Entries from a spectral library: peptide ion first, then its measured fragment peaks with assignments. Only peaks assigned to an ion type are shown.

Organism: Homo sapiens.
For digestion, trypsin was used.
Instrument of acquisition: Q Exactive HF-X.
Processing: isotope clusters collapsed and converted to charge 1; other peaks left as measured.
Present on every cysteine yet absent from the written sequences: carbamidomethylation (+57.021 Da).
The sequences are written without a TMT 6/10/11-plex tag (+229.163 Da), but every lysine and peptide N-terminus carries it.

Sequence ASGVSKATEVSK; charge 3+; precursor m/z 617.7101
"102.055","5" imm. E
"230.171","100" cleaved tag
"273.213","9" a1
"301.208","12" b1
"376.277","27" y1
"388.240","3" b2
"445.262","7" b3
"463.309","13" y2
"544.330","6" b4
"562.379","10" y3
"691.421","5" y4
"792.470","9" y5
"863.508","7" y6
"988.620","7" b6
"1031.665","7" a7
"1059.660","5" b7
"1160.708","3" b8
"1289.750","20" b9
Conf.: 99%

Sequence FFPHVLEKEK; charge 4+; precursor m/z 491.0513
"110.072","21" imm. H
"120.081","14" imm. F
"207.124","2" internal PH-CO
"209.140","3" internal HV-CO
"230.171","25" cleaved tag
"235.120","3" internal PH
"237.135","1" internal HV
"349.244","8" a1
"376.276","9" y1
"377.240","35" b1
"505.319","6" y2
"524.309","100" b2
"600.393","1" internal LEK
"621.362","12" b3
"730.426","17" a4
"758.420","22" b4
"857.490","2" b5
"862.578","8" y3
"973.610","5" y4-H2O
"991.621","27" y4
"1104.705","48" y5
"1203.774","29" y6
"1340.833","6" y7
Conf.: 99%